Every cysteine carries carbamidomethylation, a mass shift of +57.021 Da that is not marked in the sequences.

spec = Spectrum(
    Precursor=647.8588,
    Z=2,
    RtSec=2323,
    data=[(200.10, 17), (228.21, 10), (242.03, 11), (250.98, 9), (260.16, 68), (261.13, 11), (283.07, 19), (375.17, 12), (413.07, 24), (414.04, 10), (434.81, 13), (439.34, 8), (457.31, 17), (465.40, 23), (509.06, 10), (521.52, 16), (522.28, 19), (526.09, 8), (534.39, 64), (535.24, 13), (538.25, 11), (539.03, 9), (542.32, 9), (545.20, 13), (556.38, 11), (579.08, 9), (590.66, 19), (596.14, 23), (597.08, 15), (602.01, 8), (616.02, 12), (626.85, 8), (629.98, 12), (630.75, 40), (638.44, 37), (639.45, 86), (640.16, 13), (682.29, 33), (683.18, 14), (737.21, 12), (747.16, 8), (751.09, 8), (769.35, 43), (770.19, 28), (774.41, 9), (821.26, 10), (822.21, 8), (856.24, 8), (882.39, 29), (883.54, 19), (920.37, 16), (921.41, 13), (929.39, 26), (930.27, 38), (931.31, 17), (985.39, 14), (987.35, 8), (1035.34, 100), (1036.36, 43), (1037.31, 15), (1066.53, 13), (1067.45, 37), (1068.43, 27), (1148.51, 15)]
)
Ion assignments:
200.10: a2
242.03: y2-H2O
260.16: y2
375.17: y3
413.07: b4
526.09: b5
534.39: y10++
545.20: y5
596.14: b6-NH3
638.44: parent-H2O++
682.29: y6
683.18: y6 13C
769.35: y7
821.26: b8
882.39: y8
883.54: y8 13C
920.37: b9
1035.34: b10
1036.36: b10 13C
1067.45: y10
1068.43: y10 13C
1148.51: b11
Match: NINALSHAVDLK (prob. 99%)
Formula: C56H95N17O18 | Calculated mass: 1293.7041 Da | Mass error: -0.8 ppm | Explained intensity: 50% | Bonds covered: 9 of 11 | Residues the ladder does not order: N1-I2, N3-A4

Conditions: Untargeted LC-MS runs of samples labelled Opuntia (prickly pear cactus), in two groups coded E and EndoR that were acquired on different occasions. enzyme=trypsin. Note that fragmentation was by CID. Expect fragment mass errors of up to 0.5 m/z.